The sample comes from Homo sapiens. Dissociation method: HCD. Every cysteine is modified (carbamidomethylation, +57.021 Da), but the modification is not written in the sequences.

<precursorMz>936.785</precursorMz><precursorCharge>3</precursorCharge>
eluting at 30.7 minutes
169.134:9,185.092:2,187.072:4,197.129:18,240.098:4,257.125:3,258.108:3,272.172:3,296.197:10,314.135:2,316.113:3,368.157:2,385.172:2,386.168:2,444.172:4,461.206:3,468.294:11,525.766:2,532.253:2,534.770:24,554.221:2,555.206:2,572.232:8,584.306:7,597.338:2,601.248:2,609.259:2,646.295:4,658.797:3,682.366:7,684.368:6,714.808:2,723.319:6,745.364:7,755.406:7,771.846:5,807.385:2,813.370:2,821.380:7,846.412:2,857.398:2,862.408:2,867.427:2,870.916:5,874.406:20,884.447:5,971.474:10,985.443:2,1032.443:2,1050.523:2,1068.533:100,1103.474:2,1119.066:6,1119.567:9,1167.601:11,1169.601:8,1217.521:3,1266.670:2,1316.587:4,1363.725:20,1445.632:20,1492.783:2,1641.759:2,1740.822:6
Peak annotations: 272.172 [y2 +PR] | 468.294 [y4 +PV] | 597.338 [y5 +E] | 684.368 [y6 +S] | 755.406 [y7 +A] | 884.447 [y8 +E] | 971.474 [y9 +S] | 1068.533 [y10 +P] | 534.770 [y10²⁺] | 1167.601 [y11 +V] | 584.306 [y11²⁺] | 1266.670 [y12 +V] | 1363.725 [y13 +P] | 682.366 [y13²⁺] | 1119.066 [y21²⁺] | 187.072 [b2 +GE] | 316.113 [b3 +E] | 444.172 [b4 +Q] | 572.232 [b5 +Q] | 1032.443 [b9] | 1103.474 [b10 +A] | 1217.521 [b11 +N] | 609.259 [b11²⁺] | 1316.587 [b12 +V] | 658.797 [b12²⁺] | 1445.632 [b13 +E] | 723.319 [b13²⁺] | 771.846 [b14²⁺ +P] | 1641.759 [b15 +V] | 821.380 [b15²⁺] | 1740.822 [b16 +V] | 870.916 [b16²⁺] | 867.427 [y8-NH3] | 1050.523 [y10-H2O] | 525.766 [y10-H2O²⁺] | 554.221 [b5-H2O] | 555.206 [b5-NH3] | 714.808 [b13-NH3²⁺] | 862.408 [b16-NH3²⁺] | 169.134 [internal-PV-CO] | 185.092 [internal-PS] | 197.129 [internal-PV] | 240.098 [internal-EQ-H2O] | 257.125 [internal-QQ] | 258.108 [internal-EQ] | 296.197 [internal-PVV] | 314.135 [internal-PSE] | 368.157 [internal-EQQ-H2O] | 385.172 [internal-PSEA] | 386.168 [internal-EQQ] | 532.253 [internal-PPHEA] | 601.248 [internal-PSEASE] | 646.295 [internal-PPHEAN] | 1119.567 [y21²⁺+i]
Rank 1: GEEQQPPHEANVEPVVPSEASEPVPR
Conf.: 99%
Monoisotopic mass: 2807.3362 Da
Explained intensity: 89%
Bond coverage: 19 of 25
Source protein: TraB domain-containing protein (TRABD, Q9H4I3)
Position in protein: 3-28
Organism: Homo sapiens
Observed mass: 2807.333 Da
Order not fixed by the main ion series: G1-E2, P6-E9, P23-V24, P25-R26